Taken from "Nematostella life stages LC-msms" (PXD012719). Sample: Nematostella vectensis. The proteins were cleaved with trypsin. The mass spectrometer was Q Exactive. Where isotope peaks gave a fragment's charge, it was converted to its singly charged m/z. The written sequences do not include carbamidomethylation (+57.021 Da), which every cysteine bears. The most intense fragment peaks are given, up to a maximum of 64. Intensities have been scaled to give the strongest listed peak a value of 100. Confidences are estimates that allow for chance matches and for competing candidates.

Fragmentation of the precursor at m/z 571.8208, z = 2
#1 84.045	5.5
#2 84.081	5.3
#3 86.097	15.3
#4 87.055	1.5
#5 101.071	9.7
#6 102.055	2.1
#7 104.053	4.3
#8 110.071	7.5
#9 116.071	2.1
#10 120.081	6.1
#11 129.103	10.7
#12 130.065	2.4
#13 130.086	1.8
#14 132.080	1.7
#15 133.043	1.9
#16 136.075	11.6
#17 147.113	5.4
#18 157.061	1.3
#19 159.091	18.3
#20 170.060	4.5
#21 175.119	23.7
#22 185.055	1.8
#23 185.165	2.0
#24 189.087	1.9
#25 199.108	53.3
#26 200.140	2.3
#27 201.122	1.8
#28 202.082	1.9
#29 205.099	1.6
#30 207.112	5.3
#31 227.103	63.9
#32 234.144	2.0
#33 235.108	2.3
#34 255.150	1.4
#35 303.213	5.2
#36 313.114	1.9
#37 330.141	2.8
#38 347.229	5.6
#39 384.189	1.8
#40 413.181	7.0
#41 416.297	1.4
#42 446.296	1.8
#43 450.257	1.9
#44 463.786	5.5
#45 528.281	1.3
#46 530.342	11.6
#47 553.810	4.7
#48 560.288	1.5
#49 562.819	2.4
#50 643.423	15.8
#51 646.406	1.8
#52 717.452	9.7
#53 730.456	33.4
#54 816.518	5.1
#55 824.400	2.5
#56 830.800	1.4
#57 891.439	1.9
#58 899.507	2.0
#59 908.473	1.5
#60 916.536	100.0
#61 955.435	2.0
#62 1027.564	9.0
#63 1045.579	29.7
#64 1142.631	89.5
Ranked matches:
  PEWSLNIKR (confidence 0.99)
Modifications: none; Chemical formula: C52H83N15O14; Explained intensity: 77%; Source protein: Vitellogenin (NEMVEDRAFT_v1g205229, A7S177); Location: 197-205; Taxon: Nematostella vectensis; Neutral mass: 1141.627 Da; Termini: one end was not made by the enzyme; Residues whose order the peaks leave open: none
Peaks accounted for:
916.536,y7
1142.631,precursor
227.103,b2
199.108,a2
730.456,y6
1045.579,y8
175.119,y1
159.091,imm W
643.423,y5
86.097,imm L/I
530.342,y4
1027.564,y8-H2O
413.181,b3
84.045,imm E-H2O
84.081,imm K-NH3
303.213,y2
562.819,precursor-H2O^2
102.055,imm E
899.507,y7-NH3
450.257,y7-NH3^2
201.122,internal-SL
87.055,imm N
416.297,y3